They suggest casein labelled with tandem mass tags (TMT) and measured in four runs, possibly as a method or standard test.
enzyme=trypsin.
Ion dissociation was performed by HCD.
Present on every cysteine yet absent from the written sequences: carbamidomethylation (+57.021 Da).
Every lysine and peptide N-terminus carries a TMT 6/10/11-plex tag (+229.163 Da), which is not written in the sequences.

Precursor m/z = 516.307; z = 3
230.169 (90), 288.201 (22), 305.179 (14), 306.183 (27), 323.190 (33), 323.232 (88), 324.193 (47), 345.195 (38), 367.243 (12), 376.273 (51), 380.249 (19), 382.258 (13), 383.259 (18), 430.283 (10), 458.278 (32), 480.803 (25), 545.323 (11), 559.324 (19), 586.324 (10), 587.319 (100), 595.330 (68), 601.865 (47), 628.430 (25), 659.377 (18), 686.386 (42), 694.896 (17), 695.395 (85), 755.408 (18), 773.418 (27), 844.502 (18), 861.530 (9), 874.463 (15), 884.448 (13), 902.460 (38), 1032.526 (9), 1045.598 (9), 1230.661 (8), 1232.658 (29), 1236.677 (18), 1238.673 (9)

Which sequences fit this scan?
DLEVSEIRK, probability 99%

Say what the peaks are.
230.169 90 intact tag
288.201 22 unassigned
305.179 14 unassigned
306.183 27 unassigned
323.190 33 unassigned
323.232 88 y3++
324.193 47 unassigned
345.195 38 b1
367.243 12 unassigned
376.273 51 y1
380.249 19 unassigned
382.258 13 unassigned
383.259 18 unassigned
430.283 10 a2
458.278 32 b2
480.803 25 y6++
545.323 11 y7++
559.324 19 a3
586.324 10 b8++
587.319 100 b3
595.330 68 unassigned
601.865 47 y8++
628.430 25 y3-NH3
659.377 18 unassigned
686.386 42 b4
694.896 17 unassigned
695.395 85 unassigned
755.408 18 b5-H2O
773.418 27 b5
844.502 18 y5-NH3
861.530 9 y5
874.463 15 a6
884.448 13 b6-H2O
902.460 38 b6
1032.526 9 unassigned
1045.598 9 unassigned
1230.661 8 unassigned
1232.658 29 unassigned
1236.677 18 unassigned
1238.673 9 unassigned